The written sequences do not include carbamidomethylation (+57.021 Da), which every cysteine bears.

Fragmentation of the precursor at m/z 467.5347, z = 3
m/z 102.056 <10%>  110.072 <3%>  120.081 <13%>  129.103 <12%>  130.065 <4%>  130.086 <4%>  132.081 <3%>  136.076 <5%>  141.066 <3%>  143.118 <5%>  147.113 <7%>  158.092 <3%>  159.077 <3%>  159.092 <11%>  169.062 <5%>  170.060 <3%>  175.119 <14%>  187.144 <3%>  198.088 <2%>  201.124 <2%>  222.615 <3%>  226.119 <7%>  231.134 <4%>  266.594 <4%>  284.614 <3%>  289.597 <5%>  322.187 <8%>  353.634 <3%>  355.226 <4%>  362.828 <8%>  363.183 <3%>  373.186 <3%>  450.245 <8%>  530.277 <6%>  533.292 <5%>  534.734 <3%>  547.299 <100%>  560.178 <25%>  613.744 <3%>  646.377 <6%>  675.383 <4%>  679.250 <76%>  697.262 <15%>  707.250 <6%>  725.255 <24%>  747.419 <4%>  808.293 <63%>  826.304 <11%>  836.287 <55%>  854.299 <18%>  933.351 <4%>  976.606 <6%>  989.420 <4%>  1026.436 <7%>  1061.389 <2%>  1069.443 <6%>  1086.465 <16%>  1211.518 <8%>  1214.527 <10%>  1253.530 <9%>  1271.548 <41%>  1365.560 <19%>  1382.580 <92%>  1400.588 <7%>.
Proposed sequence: EGGAPAGFEPQFR and a calcium ion in place of two protons (+37.947 Da), position not fixed by the fragments
Probability correct: 90%
Precursor neutral mass: 1399.582 Da
Peaks accounted for:
102.056,a1
120.081,immonium F
158.092,y1-17
159.077,a2
169.062,b2-18
175.119,y1
226.119,internal PQ
322.187,y2
373.186,internal PQF
450.245,y3
530.277,y4-17
534.734,y9-18(2+)
547.299,y4
697.262,y5-17
826.304,a9
836.287,b9-18
854.299,b9
989.420,y8
1069.443,y9-17
1086.465,y9
1214.527,y11
1253.530,y12-18
1271.548,y12
1400.588,parent

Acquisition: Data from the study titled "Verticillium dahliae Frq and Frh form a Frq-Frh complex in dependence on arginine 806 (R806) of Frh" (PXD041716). Organism(s): Verticillium dahliae JR2. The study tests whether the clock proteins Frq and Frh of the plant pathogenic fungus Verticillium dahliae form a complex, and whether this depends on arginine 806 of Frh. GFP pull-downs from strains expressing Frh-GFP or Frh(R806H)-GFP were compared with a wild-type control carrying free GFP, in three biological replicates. Cleaved with trypsin. Acquisition was done on Q Exactive HF. Peaks come from MaxQuant's processed lists, in which most multiply charged fragments are given as 1+.